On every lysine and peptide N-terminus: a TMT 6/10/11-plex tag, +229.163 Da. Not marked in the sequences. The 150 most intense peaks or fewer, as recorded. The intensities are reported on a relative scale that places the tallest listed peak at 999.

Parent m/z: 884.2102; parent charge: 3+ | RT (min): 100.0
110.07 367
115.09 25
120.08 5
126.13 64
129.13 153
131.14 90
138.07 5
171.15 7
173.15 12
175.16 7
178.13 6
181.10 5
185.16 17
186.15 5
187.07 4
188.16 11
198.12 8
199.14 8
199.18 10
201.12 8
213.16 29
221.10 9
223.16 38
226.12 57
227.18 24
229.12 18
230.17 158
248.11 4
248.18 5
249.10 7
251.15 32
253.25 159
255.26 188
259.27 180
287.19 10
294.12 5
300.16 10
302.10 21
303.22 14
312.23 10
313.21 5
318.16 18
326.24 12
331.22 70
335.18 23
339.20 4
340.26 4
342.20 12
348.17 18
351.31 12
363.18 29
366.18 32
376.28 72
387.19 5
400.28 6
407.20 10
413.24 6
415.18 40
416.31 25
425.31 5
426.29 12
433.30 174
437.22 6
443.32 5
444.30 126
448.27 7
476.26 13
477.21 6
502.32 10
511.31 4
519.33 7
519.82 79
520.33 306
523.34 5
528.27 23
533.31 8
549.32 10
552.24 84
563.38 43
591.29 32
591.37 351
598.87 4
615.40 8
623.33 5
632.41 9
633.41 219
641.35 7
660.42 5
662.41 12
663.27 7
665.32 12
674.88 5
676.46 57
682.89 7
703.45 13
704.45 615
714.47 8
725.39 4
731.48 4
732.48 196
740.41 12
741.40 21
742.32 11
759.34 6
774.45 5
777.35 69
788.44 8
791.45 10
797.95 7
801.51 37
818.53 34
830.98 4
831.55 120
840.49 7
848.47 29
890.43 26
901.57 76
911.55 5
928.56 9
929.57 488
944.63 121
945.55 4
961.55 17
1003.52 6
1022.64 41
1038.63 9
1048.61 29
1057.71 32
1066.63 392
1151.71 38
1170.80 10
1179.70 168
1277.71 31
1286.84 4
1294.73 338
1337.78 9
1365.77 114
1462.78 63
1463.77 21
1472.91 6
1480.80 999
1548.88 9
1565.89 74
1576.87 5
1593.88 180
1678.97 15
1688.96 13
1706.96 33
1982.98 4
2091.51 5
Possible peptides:
  TIFLPQHIDADLILVVLSGK [0.99]
Modifications: only the fixed ones | Chemical formula: C119[13C]8H210N26[15N]2O32 | Matched intensity: 83% | Bonds covered: 19 of 19 | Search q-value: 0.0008 | Precursor neutral mass: 2649.609 Da | Cleavage: one end was not made by the enzyme | Residues whose order the peaks leave open: none
Matched peaks:
110.07 → H immonium
120.08 → F immonium
126.13 → tag reporter
129.13 → tag reporter
131.14 → tag reporter
171.15 → VV-CO internal
185.16 → LV-CO internal
187.07 → DA internal
198.12 → PQ-CO internal
199.14 → VV internal
199.18 → LI-CO internal
201.12 → LS internal
213.16 → LV internal
223.16 → HI-CO internal
226.12 → PQ internal
227.18 → LI internal
229.12 → ID internal
230.17 → whole tag
251.15 → HI internal
300.16 → IDA internal
302.10 → DAD internal
303.22 → a(1)
312.23 → LVV internal
326.24 → ILV internal
331.22 → b(1)
339.20 → LPQ internal
340.26 → LIL internal
342.20 → DLI internal
363.18 → PQH internal
366.18 → HID internal
376.28 → y(1)
413.24 → ADLI internal
415.18 → IDAD internal
416.31 → a(2)
425.31 → ILVV internal
426.29 → b(2)-H2O
433.30 → y(2)
437.22 → HIDA internal
444.30 → b(2)
476.26 → LPQH internal
502.32 → y(3)-H2O
520.33 → y(3)
563.38 → a(3)
591.29 → PQHID internal
591.37 → b(3)
615.40 → y(4)-H2O
633.41 → y(4)
674.88 → b(10)-NH3++
676.46 → a(4)
704.45 → b(4)
714.47 → y(5)-H2O
732.48 → y(5)
788.44 → b(12)-H2O++
801.51 → b(5)
831.55 → y(6)
901.57 → a(6)
911.55 → b(6)-H2O
929.57 → b(6)
944.63 → y(7)
1038.63 → a(7)
1048.61 → b(7)-H2O
1057.71 → y(8)
1066.63 → b(7)
1151.71 → a(8)
1170.80 → y(9)
1179.70 → b(8)
1277.71 → b(9)-NH3
1294.73 → b(9)
1337.78 → a(10)
1365.77 → b(10)
1462.78 → b(11)-H2O
1463.77 → b(11)-H2O isotope
1480.80 → b(11)
1565.89 → a(12)
1593.88 → b(12)
1678.97 → a(13)
1688.96 → b(13)-H2O
1706.96 → b(13)

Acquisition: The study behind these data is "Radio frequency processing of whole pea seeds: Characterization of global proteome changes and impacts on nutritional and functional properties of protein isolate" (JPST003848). Biological source: Lathyrus oleraceus subsp. oleraceus. Recorded for this sample: material: seed protein isolate. The digesting enzyme was trypsin. Measurements were performed with Q Exactive as the instrument.